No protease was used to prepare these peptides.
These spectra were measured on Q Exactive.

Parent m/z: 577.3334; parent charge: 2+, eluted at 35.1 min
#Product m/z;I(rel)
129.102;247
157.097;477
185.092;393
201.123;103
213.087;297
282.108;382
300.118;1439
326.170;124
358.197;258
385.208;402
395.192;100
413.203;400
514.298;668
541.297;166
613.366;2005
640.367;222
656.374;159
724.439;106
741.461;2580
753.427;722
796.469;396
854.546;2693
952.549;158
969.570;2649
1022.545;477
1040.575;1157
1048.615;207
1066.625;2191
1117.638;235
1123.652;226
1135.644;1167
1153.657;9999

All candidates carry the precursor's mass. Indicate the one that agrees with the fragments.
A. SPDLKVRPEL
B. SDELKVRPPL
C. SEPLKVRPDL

Chosen: A (SPDLKVRPEL). How many b and y ions match? 13 for A, 2 for B and 2 for C.

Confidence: 99%
Peaks accounted for:
157.10 a2
185.09 b2
213.09 int PD
282.11 b3-H2O
300.12 b3
326.17 int PDL
358.20 y3
385.21 a4
395.19 b4-H2O
413.20 b4
514.30 y4
541.30 b5
613.37 y5
640.37 b6
724.44 y6-NH3
741.46 y6
796.47 b7
854.55 y7
952.55 y8-NH3
969.57 y8
1048.62 y9-H2O
1066.63 y9
1153.66 precursor